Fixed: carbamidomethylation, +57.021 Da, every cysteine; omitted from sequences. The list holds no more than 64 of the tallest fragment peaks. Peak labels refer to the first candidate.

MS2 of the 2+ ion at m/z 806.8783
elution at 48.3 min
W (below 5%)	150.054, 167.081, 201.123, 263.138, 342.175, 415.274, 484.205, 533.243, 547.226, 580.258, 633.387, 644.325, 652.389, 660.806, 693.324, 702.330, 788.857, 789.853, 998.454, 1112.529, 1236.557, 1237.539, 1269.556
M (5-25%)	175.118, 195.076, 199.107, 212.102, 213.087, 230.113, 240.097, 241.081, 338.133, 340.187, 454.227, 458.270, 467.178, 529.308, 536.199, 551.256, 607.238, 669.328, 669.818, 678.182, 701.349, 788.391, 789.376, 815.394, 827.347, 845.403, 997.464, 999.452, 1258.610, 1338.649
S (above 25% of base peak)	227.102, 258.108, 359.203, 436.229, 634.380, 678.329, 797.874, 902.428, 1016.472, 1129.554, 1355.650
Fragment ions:
| m/z | ion |
|---|---|
| 678.33 | y14^2+ |
| 359.20 | y3 |
| 1355.65 | y14 |
| 1016.47 | y11 |
| 797.87 | parent-H2O^2+ |
| 902.43 | y10 |
| 227.10 | internal EP |
| 1129.55 | y12 |
| 258.11 | b2 |
| 529.31 | y5 |
| 230.11 | a2 |
| 669.82 | y14-NH3^2+ |
| 240.10 | b2-H2O |
| 340.19 | internal PEL |
| 467.18 | b4-NH3 |
| 788.39 | y8 |
| 845.40 | y9 |
| 454.23 | internal PELN |
| 175.12 | y1 |
| 701.35 | y7 |
| 669.33 | y14-H2O^2+ |
| 1258.61 | y13 |
| 199.11 | internal EP-CO |
| 338.13 | b3-NH3 |
| 458.27 | y4 |
| 999.45 | y11-NH3 |
| 241.08 | b2-NH3 |
| 342.18 | y3-NH3 |
| 998.45 | y11-H2O |
| 484.21 | b4 |
| 1112.53 | y12-NH3 |
| 1237.54 | b13-NH3 |
| 1236.56 | b13-H2O |
| 693.32 | b6-H2O |
| 644.33 | y6 |
| 580.26 | b5-NH3 |
Likeliest peptide: QEPELNGGSGDAVPSR, confident
Mods: none
Calculated mass: 1611.7489 Da
Intensity explained: 77%
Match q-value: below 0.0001
Source protein: Nuclear autoantigenic sperm protein (Nasp, A0A8C2QDE0)
Position in protein: 719-734
Organism: Cricetulus griseus

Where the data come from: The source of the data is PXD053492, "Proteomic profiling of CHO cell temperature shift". The specimen is from Cricetulus griseus. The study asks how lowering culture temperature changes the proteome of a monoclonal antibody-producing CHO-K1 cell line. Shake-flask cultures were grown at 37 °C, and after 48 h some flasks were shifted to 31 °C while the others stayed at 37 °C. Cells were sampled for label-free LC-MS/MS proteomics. Conditions of this sample: strain: CHO-K1 (monoclonal antibody producing); material: cells; medium: SFM-II; treatment: temperature shift to 31 °C. Digestion: trypsin. Fragmentation was carried out by HCD, with Orbitrap Eclipse as the instrument.